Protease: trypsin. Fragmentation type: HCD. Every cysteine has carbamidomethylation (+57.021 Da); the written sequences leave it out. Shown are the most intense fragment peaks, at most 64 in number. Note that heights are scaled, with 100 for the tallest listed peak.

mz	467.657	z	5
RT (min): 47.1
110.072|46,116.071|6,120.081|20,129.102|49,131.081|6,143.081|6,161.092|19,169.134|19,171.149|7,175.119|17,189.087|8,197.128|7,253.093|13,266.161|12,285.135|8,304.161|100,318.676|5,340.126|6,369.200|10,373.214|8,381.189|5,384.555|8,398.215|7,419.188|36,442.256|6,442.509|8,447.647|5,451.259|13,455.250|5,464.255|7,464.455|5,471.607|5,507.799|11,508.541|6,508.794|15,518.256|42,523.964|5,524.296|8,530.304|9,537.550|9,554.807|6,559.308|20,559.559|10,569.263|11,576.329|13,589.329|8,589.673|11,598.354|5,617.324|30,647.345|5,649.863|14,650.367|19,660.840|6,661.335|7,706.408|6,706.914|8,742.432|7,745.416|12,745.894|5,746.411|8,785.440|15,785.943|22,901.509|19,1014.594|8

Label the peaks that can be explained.
110.072 Imm-H; 120.081 Imm-F; 161.092 a2; 169.134 internal PV-CO; 175.119 y1; 189.087 b2; 197.128 internal PV; 253.093 internal DH; 266.161 internal HK; 285.135 b5²⁺; 304.161 y2; 340.126 internal SDH; 373.214 y6²⁺; 381.189 internal DHK; 384.555 y10³⁺; 419.188 y3; 442.256 y8-H2O²⁺; 451.259 y8²⁺; 464.255 p-NH3⁵⁺; 464.455 p-NH3⁵⁺ isotope; 507.799 y9²⁺; 518.256 y4; 523.964 y14³⁺; 524.296 y14³⁺ isotope; 569.263 b5; 576.329 y10²⁺; 589.329 y16³⁺; 617.324 y5; 649.863 y11²⁺; 650.367 y11²⁺ isotope; 660.840 b12²⁺; 706.408 y12²⁺; 706.914 y12²⁺ isotope; 745.416 y6; 745.894 b14²⁺; 785.440 y14²⁺; 785.943 y14²⁺ isotope; 901.509 y8; 1014.594 y9

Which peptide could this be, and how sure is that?
TSDHKPVSALFHIGVKVVDER, probability 99%

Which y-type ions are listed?
y1, y2, y3, y4, y5, y6, y8, y9, y10, y11, y12, y14 and y16.

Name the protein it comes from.
Inositol polyphosphate 5-phosphatase OCRL (OCRL, Q01968), residues 521 to 541.